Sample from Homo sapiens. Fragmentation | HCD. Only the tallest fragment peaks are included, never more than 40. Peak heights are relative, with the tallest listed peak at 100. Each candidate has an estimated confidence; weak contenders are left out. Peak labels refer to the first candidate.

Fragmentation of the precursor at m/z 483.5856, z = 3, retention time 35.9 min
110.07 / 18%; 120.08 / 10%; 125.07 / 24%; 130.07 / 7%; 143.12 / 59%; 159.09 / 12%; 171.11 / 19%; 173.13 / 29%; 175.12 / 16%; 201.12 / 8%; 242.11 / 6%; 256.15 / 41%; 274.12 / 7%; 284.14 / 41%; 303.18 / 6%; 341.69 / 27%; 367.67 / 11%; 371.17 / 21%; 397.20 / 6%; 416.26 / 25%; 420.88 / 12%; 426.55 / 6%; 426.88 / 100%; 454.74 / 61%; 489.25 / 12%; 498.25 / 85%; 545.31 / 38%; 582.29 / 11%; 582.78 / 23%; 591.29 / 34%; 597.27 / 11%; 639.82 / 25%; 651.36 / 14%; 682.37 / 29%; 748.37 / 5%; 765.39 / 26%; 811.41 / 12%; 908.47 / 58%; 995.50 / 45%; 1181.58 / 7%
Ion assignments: imm H 110.07; a2+ 143.12; imm W 159.09; b2+ 171.11; y1+ 175.12; internal PW-CO 256.15; internal WS 274.12; internal PW 284.14; y2+ 303.18; y5++ 341.69; internal PWS 371.17; y6-H2O++ 397.20; y3+ 416.26; y10+++ 426.88; y7++ 454.74; y8-H2O++ 489.25; y8++ 498.25; y4+ 545.31; y9-H2O++ 582.29; y9-NH3++ 582.78; y9++ 591.29; internal PWSPE 597.27; y10++ 639.82; y5+ 682.37; y6+ 811.41; y7+ 908.47; y8+ 995.50; y9+ 1181.58
Interpretation: AVPWSPEHQ(+0.98)LQR - 99%
PTMs: deamidation on Q9
Precursor error: +9.8 ppm
Matched intensity: 84%
Protein match: Amine oxidase [copper-containing] 3 (AOC3, Q16853)
Residues: 550-561
Precursor neutral mass: 1447.735 Da